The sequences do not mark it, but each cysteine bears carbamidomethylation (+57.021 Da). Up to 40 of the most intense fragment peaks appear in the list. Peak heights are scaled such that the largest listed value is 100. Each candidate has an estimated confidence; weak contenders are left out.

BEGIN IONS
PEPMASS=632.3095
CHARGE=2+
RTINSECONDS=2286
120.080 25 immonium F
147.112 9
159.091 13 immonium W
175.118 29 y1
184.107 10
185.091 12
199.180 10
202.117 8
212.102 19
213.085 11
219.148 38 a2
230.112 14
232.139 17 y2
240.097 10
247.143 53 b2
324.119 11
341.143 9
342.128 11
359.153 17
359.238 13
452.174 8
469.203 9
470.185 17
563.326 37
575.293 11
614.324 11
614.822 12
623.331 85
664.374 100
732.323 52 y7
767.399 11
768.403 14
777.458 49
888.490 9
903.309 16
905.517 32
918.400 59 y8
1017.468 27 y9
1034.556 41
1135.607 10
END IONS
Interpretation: VFVWGEQADGR
Est. probability: 99%
Calculated monoisotopic mass: 1262.6044 Da
Precursor mass error: +0.0 ppm
Bond coverage: 5 of 10
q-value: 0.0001
From protein: HECT domain-containing protein (herc-1, Q9BL11)
Residues: 166-176
Organism: Caenorhabditis elegans
Neutral mass: 1262.604 Da
Residues whose order the peaks leave open: V1-F2, G5-D9

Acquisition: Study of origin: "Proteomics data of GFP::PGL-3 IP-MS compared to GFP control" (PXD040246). Sample species: Caenorhabditis elegans. Digestion was done with trypsin. Instrument used: Orbitrap Exploris 480. Fragmentation used: HCD.